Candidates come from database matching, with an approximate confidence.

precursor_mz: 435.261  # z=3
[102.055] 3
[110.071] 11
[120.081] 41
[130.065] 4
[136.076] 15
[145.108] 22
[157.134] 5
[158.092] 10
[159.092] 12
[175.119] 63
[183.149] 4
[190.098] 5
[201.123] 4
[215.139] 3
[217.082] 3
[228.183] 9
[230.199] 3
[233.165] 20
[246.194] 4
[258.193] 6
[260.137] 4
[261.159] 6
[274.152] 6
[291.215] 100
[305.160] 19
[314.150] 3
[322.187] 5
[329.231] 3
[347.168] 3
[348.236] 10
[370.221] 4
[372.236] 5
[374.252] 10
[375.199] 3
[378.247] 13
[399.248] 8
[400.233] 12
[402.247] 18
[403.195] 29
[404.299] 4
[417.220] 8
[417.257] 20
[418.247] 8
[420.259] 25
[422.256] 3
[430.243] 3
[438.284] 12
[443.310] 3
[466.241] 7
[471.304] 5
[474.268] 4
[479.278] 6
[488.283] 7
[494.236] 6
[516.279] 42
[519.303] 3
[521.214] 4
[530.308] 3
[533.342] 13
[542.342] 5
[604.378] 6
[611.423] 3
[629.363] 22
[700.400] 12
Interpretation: (itraq4)-EEILAALEK(itraq4)
Probability correct: 0.99
Mods: an iTRAQ 4-plex tag on the N-terminus and an iTRAQ 4-plex tag on K9 | Elemental formula: C53[13C]6H102N12[15N]2O18 | Calculated mass: 1302.7639 Da | Explained intensity: 41% | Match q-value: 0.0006 | Source protein: Prosaposin (Psap, Q61207) | Location: 463-471 | Organism: Mus musculus | Neutral mass: 1302.761 Da | Residues whose order the peaks leave open: none
Ions assigned: immonium E = 102.055 | whole tag = 145.108 | b1 = 274.152 | y1 = 291.215 | a2 = 375.199 | y2-H2O = 402.247 | b2 = 403.195 | y2 = 420.259 | a3 = 488.283 | b3 = 516.279 | y3 = 533.342 | y4 = 604.378 | b4 = 629.363 | b5 = 700.400

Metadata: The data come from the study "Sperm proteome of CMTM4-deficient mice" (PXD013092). Biological source: Mus musculus. Digestion protease: trypsin. The measurements were made on Q Exactive.